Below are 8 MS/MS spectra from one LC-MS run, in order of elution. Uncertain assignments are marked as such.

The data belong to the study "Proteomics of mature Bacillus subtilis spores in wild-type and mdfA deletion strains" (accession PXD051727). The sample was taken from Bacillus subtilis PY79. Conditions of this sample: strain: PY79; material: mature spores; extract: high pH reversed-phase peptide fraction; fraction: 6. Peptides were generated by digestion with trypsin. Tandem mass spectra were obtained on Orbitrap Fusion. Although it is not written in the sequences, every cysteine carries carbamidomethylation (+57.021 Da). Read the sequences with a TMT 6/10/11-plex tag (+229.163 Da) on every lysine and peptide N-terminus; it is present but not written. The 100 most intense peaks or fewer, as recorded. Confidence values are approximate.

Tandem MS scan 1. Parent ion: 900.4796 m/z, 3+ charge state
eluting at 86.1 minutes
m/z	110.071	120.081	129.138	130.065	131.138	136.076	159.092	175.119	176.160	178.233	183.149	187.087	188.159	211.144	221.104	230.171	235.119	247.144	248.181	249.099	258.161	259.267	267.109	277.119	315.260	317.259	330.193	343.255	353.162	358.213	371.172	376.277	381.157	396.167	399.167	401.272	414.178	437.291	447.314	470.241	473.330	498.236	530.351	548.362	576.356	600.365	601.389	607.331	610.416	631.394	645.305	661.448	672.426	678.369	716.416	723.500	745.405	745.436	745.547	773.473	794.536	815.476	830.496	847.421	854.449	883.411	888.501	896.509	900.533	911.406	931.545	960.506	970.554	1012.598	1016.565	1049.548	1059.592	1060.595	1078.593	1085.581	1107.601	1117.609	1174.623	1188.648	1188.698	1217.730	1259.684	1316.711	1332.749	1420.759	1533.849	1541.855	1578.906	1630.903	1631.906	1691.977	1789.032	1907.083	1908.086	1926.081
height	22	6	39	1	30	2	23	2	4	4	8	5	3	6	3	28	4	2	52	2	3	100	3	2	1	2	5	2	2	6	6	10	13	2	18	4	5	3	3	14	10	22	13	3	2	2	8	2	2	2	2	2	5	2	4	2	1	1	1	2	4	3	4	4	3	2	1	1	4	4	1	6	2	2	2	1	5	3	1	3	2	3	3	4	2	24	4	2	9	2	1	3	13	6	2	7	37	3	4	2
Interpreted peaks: 120.08 = immonium F; 129.14 = reporter ion; 131.14 = reporter ion; 230.17 = tag ion; 376.28 = y1; 447.31 = y2; 530.35 = y3-H2O; 548.36 = y3; 661.45 = y4; 847.42 = b7; 896.51 = b8-CH4SO; 960.51 = b8; 1107.60 = y9
ID: GM[Oxidation]LGAN[Deamidated]GIVGGGFTLACGSALTAK isolated at M+1
Chance of being right: 25%
Not ruled out: something else (confidence 75%)

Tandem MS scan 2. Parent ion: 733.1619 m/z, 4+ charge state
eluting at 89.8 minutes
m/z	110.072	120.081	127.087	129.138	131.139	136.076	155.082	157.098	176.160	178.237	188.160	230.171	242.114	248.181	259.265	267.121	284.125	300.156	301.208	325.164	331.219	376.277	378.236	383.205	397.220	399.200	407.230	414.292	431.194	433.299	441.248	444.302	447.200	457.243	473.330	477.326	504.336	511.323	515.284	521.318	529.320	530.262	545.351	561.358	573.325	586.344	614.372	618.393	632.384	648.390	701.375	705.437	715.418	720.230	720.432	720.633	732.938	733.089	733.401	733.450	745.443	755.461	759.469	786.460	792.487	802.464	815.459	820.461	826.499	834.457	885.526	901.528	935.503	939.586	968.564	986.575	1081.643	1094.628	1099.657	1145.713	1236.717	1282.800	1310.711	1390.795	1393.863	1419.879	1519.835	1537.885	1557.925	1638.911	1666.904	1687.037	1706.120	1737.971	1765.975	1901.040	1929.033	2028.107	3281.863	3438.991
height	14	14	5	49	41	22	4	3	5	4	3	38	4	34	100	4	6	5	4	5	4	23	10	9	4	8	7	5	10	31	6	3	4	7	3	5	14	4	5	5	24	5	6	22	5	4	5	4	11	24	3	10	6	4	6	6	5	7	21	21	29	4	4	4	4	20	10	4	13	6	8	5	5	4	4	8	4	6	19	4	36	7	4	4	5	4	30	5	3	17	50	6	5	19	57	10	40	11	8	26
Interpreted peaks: 110.07 = immonium H; 120.08 = immonium F; 127.09 = int. PG-CO; 129.14 = reporter ion; 131.14 = reporter ion; 136.08 = immonium Y; 155.08 = int. PG; 157.10 = int. VG; 230.17 = tag ion; 242.11 = int. GPS; 284.13 = int. PGE; 301.21 = b1; 376.28 = y1; 414.29 = b2; 431.19 = int. PGEF; 433.30 = y2; 504.34 = y3; 529.32 = b3; 530.26 = int. PGEFV; 561.36 = y4; 586.34 = b4; 648.39 = y5; 745.44 = y6; 786.46 = b6; 802.46 = y7; 885.53 = b7; 901.53 = y8; 968.56 = b8-H2O; 986.58 = b8; 1081.64 = b9-H2O; 1099.66 = b9; 1236.72 = b10; 1390.80 = b12; 1519.84 = b13; 1638.91 = a14; 1666.90 = b14; 1737.97 = a15; 1765.98 = b15; 1901.04 = a16; 1929.03 = b16; 2028.11 = b17
ID: ALN[Deamidated]GISVTIHPGEFVYVVGPSGAGK isolated at M+1
Chance of being right: 90%

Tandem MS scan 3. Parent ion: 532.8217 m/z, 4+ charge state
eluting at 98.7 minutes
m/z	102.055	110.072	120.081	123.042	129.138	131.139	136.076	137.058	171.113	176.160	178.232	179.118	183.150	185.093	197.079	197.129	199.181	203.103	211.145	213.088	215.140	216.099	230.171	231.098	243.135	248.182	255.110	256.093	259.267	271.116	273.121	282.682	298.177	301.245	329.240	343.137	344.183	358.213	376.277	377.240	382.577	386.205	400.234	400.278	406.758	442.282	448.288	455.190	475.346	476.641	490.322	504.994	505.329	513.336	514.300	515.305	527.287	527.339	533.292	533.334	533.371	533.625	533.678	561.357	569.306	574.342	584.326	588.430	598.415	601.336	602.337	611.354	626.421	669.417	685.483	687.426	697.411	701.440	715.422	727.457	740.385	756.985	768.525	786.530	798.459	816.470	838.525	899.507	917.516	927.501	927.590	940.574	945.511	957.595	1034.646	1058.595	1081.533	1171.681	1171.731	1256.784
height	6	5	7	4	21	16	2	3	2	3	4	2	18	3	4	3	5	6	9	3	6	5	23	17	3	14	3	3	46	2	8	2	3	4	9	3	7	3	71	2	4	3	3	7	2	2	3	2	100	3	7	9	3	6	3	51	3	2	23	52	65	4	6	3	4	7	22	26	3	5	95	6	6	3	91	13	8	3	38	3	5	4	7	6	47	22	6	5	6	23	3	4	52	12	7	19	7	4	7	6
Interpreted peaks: 102.06 = immonium E; 129.14 = reporter ion; 131.14 = reporter ion; 171.11 = int. IG; 183.15 = int. PI-CO; 197.13 = int. IT-H2O; 203.10 = int. TE-CO; 211.15 = int. PI; 213.09 = int. TE-H2O; 215.14 = int. IT; 216.10 = int. NT; 230.17 = tag ion; 231.10 = int. TE; 243.14 = int. EL; 255.11 = int. GNT-H2O; 273.12 = int. GNT; 301.25 = a1; 329.24 = b1; 344.18 = int. ITE; 376.28 = y1; 386.21 = int. IGNT; 400.28 = b2; 442.28 = y6-NH3²⁺; 475.35 = y2; 515.31 = b3; 574.34 = a4; 584.33 = b4-H2O; 588.43 = y3; 602.34 = b4; 685.48 = y4; 687.43 = a5; 697.41 = b5-H2O; 715.42 = b5; 768.53 = y5-H2O; 786.53 = y5; 798.46 = b6-H2O; 816.47 = b6; 917.52 = a7; 927.50 = b7-H2O; 940.57 = y7-NH3; 945.51 = b7; 957.60 = y7; 1058.60 = b8; 1171.68 = b9
ID: VAN[Deamidated]SITELIGNTPIVK
Chance of being right: 99%

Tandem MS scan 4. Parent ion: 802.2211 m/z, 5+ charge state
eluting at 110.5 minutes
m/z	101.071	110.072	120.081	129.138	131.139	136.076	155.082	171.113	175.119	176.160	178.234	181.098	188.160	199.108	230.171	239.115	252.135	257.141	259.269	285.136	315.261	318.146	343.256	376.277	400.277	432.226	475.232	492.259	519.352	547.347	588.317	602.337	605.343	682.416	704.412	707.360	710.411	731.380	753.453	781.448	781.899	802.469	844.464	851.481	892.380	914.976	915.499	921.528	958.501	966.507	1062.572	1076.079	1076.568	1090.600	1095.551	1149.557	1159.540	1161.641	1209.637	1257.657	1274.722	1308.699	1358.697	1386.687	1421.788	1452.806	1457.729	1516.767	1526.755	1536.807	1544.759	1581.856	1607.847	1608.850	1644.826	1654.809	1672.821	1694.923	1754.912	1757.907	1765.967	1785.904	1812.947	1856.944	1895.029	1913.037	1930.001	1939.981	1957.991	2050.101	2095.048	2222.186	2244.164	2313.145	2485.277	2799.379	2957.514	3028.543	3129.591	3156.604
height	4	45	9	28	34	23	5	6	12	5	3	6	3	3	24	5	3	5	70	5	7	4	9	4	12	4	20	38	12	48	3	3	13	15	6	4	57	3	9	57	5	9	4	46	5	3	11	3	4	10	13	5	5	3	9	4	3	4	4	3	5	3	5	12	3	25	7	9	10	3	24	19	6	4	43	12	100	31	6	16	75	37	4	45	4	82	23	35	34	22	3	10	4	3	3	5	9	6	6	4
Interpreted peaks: 101.07 = immonium Q; 110.07 = immonium H; 120.08 = immonium F; 129.14 = reporter ion; 131.14 = reporter ion; 136.08 = immonium Y; 155.08 = int. PG; 171.11 = int. PT-CO; 175.12 = y1; 181.10 = int. PT-H2O; 199.11 = int. PT; 230.17 = tag ion; 239.12 = int. TH; 257.14 = int. HF-CO; 285.14 = int. HF; 315.26 = a1; 318.15 = int. PGY; 343.26 = b1; 400.28 = b2; 475.23 = y4-NH3; 492.26 = y4; 519.35 = a3; 547.35 = b3; 588.32 = y5-NH3; 602.34 = int. KED; 605.34 = y5; 682.42 = a4; 704.41 = y6; 710.41 = b4; 731.38 = int. EKED; 753.45 = a5; 781.45 = b5; 851.48 = y7; 966.51 = y8; 1076.08 = y16²⁺; 1095.55 = y9; 1358.70 = a11; 1386.69 = b11; 1452.81 = y10; 1457.73 = b12; 1516.77 = a13; 1526.76 = b13-H2O; 1544.76 = b13; 1581.86 = y11; 1644.83 = a14; 1654.81 = b14-H2O; 1672.82 = b14; 1694.92 = y12; 1757.91 = a15; 1765.97 = y13; 1785.90 = b15; 1856.94 = b16; 1895.03 = y14-H2O; 1913.04 = y14; 1930.00 = a17; 1939.98 = b17-H2O; 1957.99 = b17; 2050.10 = y15; 2095.05 = b18; 2222.19 = y17; 2313.15 = b20; 2957.51 = y24; 3028.54 = y25; 3129.59 = y26; 3156.60 = b25
ID: LGFYAPTAGQEASQIATHFALEKEDFVLPGYR with a sodium ion in place of a proton (+21.982 Da) (unlocalised)
Chance of being right: 90%

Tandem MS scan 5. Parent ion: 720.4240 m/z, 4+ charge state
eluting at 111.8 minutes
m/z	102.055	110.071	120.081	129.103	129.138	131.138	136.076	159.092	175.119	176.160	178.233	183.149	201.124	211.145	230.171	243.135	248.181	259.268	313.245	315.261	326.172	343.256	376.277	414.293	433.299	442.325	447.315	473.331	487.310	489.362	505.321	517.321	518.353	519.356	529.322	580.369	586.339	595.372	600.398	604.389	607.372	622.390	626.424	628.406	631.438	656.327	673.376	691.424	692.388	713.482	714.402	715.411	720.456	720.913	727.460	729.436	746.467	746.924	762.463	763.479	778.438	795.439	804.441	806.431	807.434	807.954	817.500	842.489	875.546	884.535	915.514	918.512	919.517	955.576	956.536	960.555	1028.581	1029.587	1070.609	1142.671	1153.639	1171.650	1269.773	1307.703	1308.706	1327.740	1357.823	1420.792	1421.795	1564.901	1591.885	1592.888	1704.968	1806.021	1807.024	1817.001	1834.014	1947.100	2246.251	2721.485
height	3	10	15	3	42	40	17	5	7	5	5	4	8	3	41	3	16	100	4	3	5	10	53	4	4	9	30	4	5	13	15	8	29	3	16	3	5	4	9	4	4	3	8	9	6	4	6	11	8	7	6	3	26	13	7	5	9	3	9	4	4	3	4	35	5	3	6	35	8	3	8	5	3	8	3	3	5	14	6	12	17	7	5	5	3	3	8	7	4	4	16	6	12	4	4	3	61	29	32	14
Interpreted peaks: 102.06 = immonium E; 129.14 = reporter ion; 131.14 = reporter ion; 136.08 = immonium Y; 230.17 = tag ion; 315.26 = a1; 343.26 = b1; 376.28 = y1; 414.29 = b2; 447.32 = y2; 518.35 = y3; 519.36 = y3 13C; 529.32 = b3; 600.40 = int. EKL; 631.44 = y4; 673.38 = int. GEEK; 692.39 = b4; 713.48 = int. KLEL; 729.44 = y5-NH3; 746.47 = y5; 778.44 = a5; 806.43 = b5; 807.43 = b5 13C; 817.50 = y6; 1171.65 = b17-NH3²⁺; 1591.89 = b10; 1592.89 = b10 13C; 1704.97 = b11; 1806.02 = a12; 1807.02 = a12 13C; 1817.00 = b12-NH3; 1834.01 = b12; 1947.10 = b13; 2246.25 = b16
ID: LADYNIGEEKLELIADIAAK isolated at M+2
Chance of being right: 99%

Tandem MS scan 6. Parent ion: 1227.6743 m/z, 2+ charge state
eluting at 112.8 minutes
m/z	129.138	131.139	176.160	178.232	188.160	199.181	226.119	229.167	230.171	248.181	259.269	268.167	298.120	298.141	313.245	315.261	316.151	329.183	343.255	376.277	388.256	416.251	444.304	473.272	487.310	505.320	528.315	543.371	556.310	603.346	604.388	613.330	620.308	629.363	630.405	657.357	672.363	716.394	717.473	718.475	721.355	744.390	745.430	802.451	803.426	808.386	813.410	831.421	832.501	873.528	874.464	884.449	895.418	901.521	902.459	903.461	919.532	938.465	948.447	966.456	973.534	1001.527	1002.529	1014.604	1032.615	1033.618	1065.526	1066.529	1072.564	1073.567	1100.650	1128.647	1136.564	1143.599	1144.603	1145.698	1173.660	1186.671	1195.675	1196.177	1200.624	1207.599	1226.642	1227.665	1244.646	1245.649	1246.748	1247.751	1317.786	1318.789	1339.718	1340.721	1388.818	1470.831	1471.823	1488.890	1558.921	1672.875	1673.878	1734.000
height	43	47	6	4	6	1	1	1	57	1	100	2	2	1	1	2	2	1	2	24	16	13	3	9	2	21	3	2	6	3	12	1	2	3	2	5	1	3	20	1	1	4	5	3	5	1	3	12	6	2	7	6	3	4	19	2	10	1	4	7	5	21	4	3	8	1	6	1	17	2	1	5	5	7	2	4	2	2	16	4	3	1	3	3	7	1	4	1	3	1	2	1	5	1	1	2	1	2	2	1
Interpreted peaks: 129.14 = reporter ion; 131.14 = reporter ion; 230.17 = tag ion; 298.14 = int. LSD-H2O; 316.15 = int. LSD; 329.18 = int. SAVA; 376.28 = y1; 388.26 = a1; 416.25 = b1; 473.27 = b2; 487.31 = y2-H2O; 505.32 = y2; 556.31 = b3-CH4SO; 604.39 = y3; 620.31 = b3; 657.36 = b4-CH4SO; 717.47 = y4; 718.48 = y4 13C; 721.36 = b4; 744.39 = b5-CH4SO; 808.39 = b5; 831.42 = b6-CH4SO; 832.50 = y5; 895.42 = b6; 901.52 = y6-H2O; 902.46 = b7-CH4SO; 903.46 = b7-CH4SO 13C; 919.53 = y6; 938.47 = a7; 948.45 = b7-H2O; 966.46 = b7; 1001.53 = b8-CH4SO; 1002.53 = b8-CH4SO 13C; 1014.60 = y7-H2O; 1032.62 = y7; 1033.62 = y7 13C; 1065.53 = b8; 1066.53 = b8 13C; 1072.56 = b9-CH4SO; 1073.57 = b9-CH4SO 13C; 1136.56 = b9; 1143.60 = b10-CH4SO; 1144.60 = b10-CH4SO 13C; 1145.70 = y8; 1207.60 = b10; 1244.65 = b11-CH4SO; 1245.65 = b11-CH4SO 13C; 1246.75 = y9; 1247.75 = y9 13C; 1317.79 = y10; 1318.79 = y10 13C; 1388.82 = y11; 1558.92 = y13; 1672.88 = b15-CH4SO; 1673.88 = b15-CH4SO 13C
ID: WGM[Oxidation]TSSAVAATLLSDLVEK isolated at M+1
Chance of being right: 99%

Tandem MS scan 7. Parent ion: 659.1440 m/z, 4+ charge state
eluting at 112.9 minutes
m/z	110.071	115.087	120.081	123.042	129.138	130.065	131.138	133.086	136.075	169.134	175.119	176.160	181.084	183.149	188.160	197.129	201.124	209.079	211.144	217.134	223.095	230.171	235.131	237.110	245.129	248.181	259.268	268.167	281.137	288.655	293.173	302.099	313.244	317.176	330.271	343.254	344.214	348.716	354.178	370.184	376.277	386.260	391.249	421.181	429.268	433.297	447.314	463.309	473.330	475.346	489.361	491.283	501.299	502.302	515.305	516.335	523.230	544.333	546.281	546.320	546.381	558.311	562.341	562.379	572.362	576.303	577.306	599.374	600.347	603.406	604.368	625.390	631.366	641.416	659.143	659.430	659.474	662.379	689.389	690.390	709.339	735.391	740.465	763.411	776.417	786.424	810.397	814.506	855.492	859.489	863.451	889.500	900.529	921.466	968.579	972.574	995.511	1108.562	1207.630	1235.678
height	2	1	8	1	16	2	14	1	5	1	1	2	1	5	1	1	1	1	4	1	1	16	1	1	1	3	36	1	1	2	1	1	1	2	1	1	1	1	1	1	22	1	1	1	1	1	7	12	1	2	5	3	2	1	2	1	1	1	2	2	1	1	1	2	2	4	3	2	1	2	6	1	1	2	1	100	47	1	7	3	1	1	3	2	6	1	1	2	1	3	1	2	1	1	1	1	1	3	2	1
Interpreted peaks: 110.07 = immonium H; 120.08 = immonium F; 129.14 = reporter ion; 131.14 = reporter ion; 230.17 = tag ion; 302.10 = int. DGE; 344.21 = b1; 376.28 = y1; 489.36 = y2; 491.28 = b2; 603.41 = y3; 604.37 = b3; 740.47 = y4; 814.51 = b5; 855.49 = y5; 968.58 = y6
ID: NFIPIPLILDGEILDHNLK isolated at M+1
Chance of being right: 99%

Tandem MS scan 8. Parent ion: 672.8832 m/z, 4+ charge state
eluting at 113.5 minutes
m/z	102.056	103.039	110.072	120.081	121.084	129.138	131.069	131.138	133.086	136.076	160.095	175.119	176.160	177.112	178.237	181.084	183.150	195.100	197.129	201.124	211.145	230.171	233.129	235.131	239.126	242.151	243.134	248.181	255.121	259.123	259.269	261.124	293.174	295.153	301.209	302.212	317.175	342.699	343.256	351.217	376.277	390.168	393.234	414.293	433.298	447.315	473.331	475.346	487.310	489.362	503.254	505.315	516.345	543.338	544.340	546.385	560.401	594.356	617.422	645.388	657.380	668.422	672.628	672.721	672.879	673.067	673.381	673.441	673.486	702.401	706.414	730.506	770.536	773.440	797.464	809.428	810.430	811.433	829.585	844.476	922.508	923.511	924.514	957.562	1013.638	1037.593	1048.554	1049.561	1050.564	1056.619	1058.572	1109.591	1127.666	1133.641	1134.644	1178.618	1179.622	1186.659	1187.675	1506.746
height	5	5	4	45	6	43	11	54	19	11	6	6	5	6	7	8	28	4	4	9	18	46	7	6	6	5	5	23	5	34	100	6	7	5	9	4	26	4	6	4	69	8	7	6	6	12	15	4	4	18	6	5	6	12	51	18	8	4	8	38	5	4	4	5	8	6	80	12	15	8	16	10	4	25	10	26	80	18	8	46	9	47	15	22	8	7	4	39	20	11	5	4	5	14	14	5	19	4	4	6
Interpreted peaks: 102.06 = immonium E; 129.14 = reporter ion; 131.14 = reporter ion; 230.17 = tag ion; 242.15 = int. VAA; 376.28 = y1; 489.36 = y2; 546.39 = y3; 702.40 = b6; 706.41 = y4; 773.44 = b7; 844.48 = b8; 957.56 = b9; 1127.67 = b11
ID: GLGSSAAAIVAAIELADELCGLK isolated at M+1
Chance of being right: 98%